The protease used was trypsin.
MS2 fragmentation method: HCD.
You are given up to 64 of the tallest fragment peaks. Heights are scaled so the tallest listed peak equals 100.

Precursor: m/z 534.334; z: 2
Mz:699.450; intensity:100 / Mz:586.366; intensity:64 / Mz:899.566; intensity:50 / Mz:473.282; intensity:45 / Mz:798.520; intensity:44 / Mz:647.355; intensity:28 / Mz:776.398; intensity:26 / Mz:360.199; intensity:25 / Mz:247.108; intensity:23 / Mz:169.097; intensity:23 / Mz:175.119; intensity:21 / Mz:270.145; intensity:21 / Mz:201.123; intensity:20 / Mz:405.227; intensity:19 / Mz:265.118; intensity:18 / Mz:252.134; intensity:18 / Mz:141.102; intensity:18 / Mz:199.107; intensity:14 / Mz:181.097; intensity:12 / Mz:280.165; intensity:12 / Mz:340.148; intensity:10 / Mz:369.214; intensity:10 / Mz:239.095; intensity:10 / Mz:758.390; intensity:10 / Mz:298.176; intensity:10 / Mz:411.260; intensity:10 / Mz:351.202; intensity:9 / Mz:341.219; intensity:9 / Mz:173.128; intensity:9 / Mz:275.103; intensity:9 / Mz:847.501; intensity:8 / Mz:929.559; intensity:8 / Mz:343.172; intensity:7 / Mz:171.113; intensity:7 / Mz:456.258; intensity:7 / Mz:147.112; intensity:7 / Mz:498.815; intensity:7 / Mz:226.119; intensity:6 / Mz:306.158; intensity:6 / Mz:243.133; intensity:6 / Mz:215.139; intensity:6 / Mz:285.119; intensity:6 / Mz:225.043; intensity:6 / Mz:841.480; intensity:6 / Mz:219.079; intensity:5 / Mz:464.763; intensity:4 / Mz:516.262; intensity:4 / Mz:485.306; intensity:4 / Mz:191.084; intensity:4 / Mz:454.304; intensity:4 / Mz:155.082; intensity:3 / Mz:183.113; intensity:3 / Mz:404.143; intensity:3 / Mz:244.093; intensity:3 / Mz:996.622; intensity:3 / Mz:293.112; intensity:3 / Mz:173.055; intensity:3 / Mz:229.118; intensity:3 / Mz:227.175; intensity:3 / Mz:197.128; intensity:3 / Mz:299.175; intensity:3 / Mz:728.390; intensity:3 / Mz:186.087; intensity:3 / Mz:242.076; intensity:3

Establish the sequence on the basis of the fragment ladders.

For precursor m/z 534.334 and charge 2+: neutral mass 1066.653 Da.

y ions in order from the C-terminus, measured from water plus a proton (19.018):
y1 175.119: +156.101 = R
y3 360.199: +185.080 = tentatively A + N, or G + Q, order unknown
y4 473.282: +113.083 = L/I
y5 586.366: +113.084 = L/I
y6 699.450: +113.084 = L/I
y7 798.520: +99.070 = V
y8 899.566: +101.046 = T
y9 996.622: +97.056 = P
What remains between the final y ion and the whole peptide (MH+)? 71.04 = A

b series, read from the N-terminus, starting from a proton (1.007):
b2 169.097: +168.090 = tentatively A + P, order unknown
b3 270.145: +101.048 = T
b4 369.214: +99.069 = V

Result: APTVLLL[gap 185.080]R, incomplete where a mass is shown. Each L may be isoleucine.

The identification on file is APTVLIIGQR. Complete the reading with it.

185.080 = GQ (calculated 185.080)
Its calculated mass is 1066.650 Da, and the precursor gives 1066.653.

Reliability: secure
Peak annotations: 141.10 = a2; 169.10 = b2; 171.11 = int IG; 173.13 = int TV-CO; 175.12 = y1; 181.10 = int PT-H2O; 183.11 = int TV-H2O; 186.09 = int GQ; 199.11 = int PT; 201.12 = int TV; 227.18 = int LI; 252.13 = b3-H2O; 270.15 = b3; 280.17 = int PTV-H2O; 298.18 = int PTV; 341.22 = a4; 343.17 = y3-NH3; 351.20 = b4-H2O; 360.20 = y3; 369.21 = b4; 411.26 = int PTVL; 456.26 = y4-NH3; 473.28 = y4; 498.82 = y9 2+; 586.37 = y5; 699.45 = y6; 798.52 = y7; 899.57 = y8; 996.62 = y9